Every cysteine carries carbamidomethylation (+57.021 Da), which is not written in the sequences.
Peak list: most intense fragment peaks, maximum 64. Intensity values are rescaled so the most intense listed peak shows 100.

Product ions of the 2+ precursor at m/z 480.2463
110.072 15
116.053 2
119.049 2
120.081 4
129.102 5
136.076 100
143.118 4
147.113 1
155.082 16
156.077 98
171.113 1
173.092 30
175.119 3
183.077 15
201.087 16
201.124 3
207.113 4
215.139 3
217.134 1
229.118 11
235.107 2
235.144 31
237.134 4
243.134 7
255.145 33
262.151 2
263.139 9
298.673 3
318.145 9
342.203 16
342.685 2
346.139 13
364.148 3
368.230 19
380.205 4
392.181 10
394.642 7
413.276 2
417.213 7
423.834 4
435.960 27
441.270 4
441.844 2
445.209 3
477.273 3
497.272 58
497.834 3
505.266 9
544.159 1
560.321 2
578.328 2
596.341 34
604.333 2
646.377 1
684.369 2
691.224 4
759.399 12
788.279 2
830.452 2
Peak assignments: 110.072 (imm H) | 136.076 (imm Y) | 156.077 (y(1)) | 173.092 (a(2)) | 183.077 (b(2)-H2O) | 201.087 (b(2)) | 201.124 (internal VE-CO) | 207.113 (internal AY-CO) | 215.139 (internal EL-CO) | 229.118 (internal VE) | 235.107 (internal AY) | 235.144 (internal YV-CO) | 237.134 (y(2)-H2O) | 243.134 (internal EL) | 255.145 (y(2)) | 263.139 (internal YV) | 298.673 (y(5)++) | 342.203 (internal VEL) | 346.139 (b(3)-H2O) | 364.148 (b(3)) | 368.230 (y(3)) | 380.205 (y(6)++) | 392.181 (internal YVE) | 441.270 (internal VELV) | 445.209 (b(4)-H2O) | 497.272 (y(4)) | 505.266 (internal YVEL) | 578.328 (y(5)-H2O) | 596.341 (y(5)) | 759.399 (y(6))
Proposed peptide: EAYVELVH
Confidence: 99%
Formula: C44H66N10O14 | Theoretical neutral mass: 958.4760 Da | Error: +2.1 ppm | Bond coverage: 6 of 7 | Source protein: Mitochondrial tRNA methylthiotransferase CDK5RAP1 (CDK5RAP1, Q96SZ6) | Taxon: Homo sapiens

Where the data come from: The material is from Homo sapiens. Ions fragmented via HCD.